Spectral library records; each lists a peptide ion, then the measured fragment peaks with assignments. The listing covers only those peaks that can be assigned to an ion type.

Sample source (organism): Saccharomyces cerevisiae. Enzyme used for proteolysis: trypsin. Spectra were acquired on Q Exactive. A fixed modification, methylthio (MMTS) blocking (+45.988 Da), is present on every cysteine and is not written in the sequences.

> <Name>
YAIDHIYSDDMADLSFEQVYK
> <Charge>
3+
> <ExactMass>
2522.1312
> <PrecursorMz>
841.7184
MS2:
1) ion 207.112: 18 (a2)
2) ion 235.108: 39 (b2)
3) ion 310.176: 23 (y2)
4) ion 409.243: 13 (y3)
5) ion 597.257: 13 (b10++)
6) ion 600.282: 40 (b5)
7) ion 713.364: 50 (b6)
8) ion 813.419: 80 (y6)
9) ion 876.415: 21 (b7)
10) ion 900.450: 100 (y7)
11) ion 1013.525: 44 (y8)
12) ion 1128.550: 50 (y9)
13) ion 1193.501: 92 (b10)
14) ion 1199.586: 16 (y10)
15) ion 1510.605: 23 (b13)
//
Estimated confidence: high, 99%

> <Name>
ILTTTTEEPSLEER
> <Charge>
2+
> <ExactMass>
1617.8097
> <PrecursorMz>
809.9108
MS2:
1) ion 175.119: 15 (y1)
2) ion 185.092: 22 (PS internal)
3) ion 199.180: 53 (a2)
4) ion 203.101: 4 (TT internal)
5) ion 215.139: 16 (LT internal)
6) ion 227.175: 41 (b2)
7) ion 304.160: 14 (y2)
8) ion 310.214: 5 (b3-H2O)
9) ion 328.222: 9 (b3)
10) ion 411.261: 5 (b4-H2O)
11) ion 427.218: 4 (EPSL internal)
12) ion 633.324: 5 (y5)
13) ion 730.371: 100 (y6)
14) ion 859.412: 33 (y7)
15) ion 988.455: 38 (y8)
16) ion 1089.506: 53 (y9)
17) ion 1190.551: 45 (y10)
18) ion 1291.601: 28 (y11)
19) ion 1392.655: 39 (y12)
//
Estimated confidence: high, 99%